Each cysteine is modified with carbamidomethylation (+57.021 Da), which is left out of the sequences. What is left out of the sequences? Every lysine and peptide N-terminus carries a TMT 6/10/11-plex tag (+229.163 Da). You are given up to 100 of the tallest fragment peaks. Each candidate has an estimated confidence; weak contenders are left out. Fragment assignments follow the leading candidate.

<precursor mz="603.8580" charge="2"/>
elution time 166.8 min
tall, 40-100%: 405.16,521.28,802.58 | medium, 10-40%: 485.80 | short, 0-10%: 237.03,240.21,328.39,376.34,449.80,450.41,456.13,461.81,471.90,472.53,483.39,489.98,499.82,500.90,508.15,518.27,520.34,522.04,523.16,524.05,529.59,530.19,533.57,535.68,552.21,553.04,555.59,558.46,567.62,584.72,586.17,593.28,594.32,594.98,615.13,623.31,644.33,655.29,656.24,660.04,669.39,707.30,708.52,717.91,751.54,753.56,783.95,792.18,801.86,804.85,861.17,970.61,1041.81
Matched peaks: 802.58 = b6; 405.16 = y4; 655.29 = b5; 594.98 = precursor-H2O^2+; 970.61 = b8; 552.21 = y5; 1041.81 = b9; 553.04 = y5 isotope; 656.24 = b5 isotope
Best hit: LLGAAFPAAF
Probability: 99%
Precursor mass error: +0.3 ppm
Bond coverage: 4 of 9
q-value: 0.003
Organism: Paratrimastix pyriformis
Peptide ends: one end was not made by the enzyme

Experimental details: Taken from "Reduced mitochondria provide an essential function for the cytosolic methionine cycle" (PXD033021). Sample: Paratrimastix pyriformis. Experimental condition: material: cells; tmt channels: differential centrifugation subcellular fractions (LOPIT). Proteolysis: trypsin. Precursors were fragmented using CID; instrument: Orbitrap Fusion. The fragment scans are low resolution (about ±0.5 m/z).